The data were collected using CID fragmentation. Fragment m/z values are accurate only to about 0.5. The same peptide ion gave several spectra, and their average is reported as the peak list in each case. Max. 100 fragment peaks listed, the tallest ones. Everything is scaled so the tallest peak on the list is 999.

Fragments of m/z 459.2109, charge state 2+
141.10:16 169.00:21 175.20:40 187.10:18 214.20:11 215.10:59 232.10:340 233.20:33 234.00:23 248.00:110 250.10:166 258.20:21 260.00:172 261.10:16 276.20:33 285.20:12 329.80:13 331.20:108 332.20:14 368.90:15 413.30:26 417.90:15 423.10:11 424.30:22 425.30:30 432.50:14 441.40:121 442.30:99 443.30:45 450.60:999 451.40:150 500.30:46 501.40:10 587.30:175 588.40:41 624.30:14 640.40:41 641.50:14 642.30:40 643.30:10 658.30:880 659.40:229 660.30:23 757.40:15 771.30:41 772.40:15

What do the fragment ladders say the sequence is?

Neutral mass 916.407 Da (precursor m/z 459.2109, 2+).

Reading from the C-terminal end, the y series starts at water plus a proton (19.018):
y2 276.20: +257.18 = a gap consistent with A + W, or E + K/Q, or R + T
y3 413.30: +137.10 = H
y4 500.30: +87.00 = S
y5 587.30: +87.00 = S
y6 658.30: +71.00 = A
Remaining mass between the last y ion and MH+: 259.11 = a gap consistent with C + R, or K/Q + M

b ions in order from the N-terminus, measured from a proton (1.007):
b2 260.00: +258.99 = a gap consistent with C + R, or K/Q + M
b3 331.20: +71.20 = A
b? 642.30: +311.10 = unidentified residues
b? 771.30: +129.00 = E
Difference between MH+ less water and the last b ion: 128.10 = K/Q

Sequence with mass gaps: [gap 258.99]ASSHE(K/Q).

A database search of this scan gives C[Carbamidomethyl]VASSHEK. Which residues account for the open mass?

The gap of 258.99 is C[Carbamidomethyl]V, calculated 259.099.
Peptide mass: 916.407 Da (calculated).

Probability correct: 99%
Explained peaks:
  232.10 a(2)
  258.20 y(2)-H2O
  260.00 b(2)
  276.20 y(2)
  331.20 b(3)
  413.30 y(3)
  450.60 precursor-H2O++
  500.30 y(4)
  501.40 y(4) M+1
  587.30 y(5)
  588.40 y(5) M+1
  640.40 y(6)-H2O
  641.50 y(6)-H2O M+1
  642.30 b(6)
  643.30 b(6) M+1
  658.30 y(6)
  659.40 y(6) M+1
  771.30 b(7)
  772.40 b(7) M+1